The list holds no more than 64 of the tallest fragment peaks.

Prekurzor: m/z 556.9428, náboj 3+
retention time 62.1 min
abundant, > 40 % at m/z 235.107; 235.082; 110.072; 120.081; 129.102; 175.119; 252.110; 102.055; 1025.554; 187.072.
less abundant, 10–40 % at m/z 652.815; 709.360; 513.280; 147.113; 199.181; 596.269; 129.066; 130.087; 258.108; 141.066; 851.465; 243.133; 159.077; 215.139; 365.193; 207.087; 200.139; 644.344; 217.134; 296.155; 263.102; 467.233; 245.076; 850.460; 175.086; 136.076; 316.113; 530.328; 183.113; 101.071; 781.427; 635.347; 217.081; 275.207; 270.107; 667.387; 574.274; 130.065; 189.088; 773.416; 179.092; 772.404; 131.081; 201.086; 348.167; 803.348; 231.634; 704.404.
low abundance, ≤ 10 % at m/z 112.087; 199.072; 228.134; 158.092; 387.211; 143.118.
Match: NHLIEEINDEMRR (prob. 99%)
Error: +1.0 ppm | Bond coverage: 7 of 12 | Source protein: Protein mono-ADP-ribosyltransferase PARP14 (PARP14, Q460N5) | Protein positions: 338-350 | Observed mass: 1667.807 Da | Residues whose order the peaks leave open: N1-H2, I7-D9, M11-R12
Peak assignments: 235.082 -> b2-NH3, 110.072 -> H immonium, 175.119 -> y1, 252.110 -> b2, 102.055 -> E immonium, 652.815 -> y10++, 709.360 -> y11++, 596.269 -> y9++, 365.193 -> b3, 296.155 -> y4++, 467.233 -> y7++, 574.274 -> y4-NH3, 348.167 -> b3-NH3, 803.348 -> y6-NH3, 231.634 -> y3++, 112.087 -> R-NH3 immonium, 158.092 -> y1-NH3

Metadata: Sample source (organism): Homo sapiens. The sample: strain: primary human umbilical vein endothelial cells (HUVEC); material: cells; extract: nuclear protein fraction; treatment: untreated control; method: Q Exactive, data-dependent label-free. Proteins were digested with trypsin. Fragmentation used: HCD.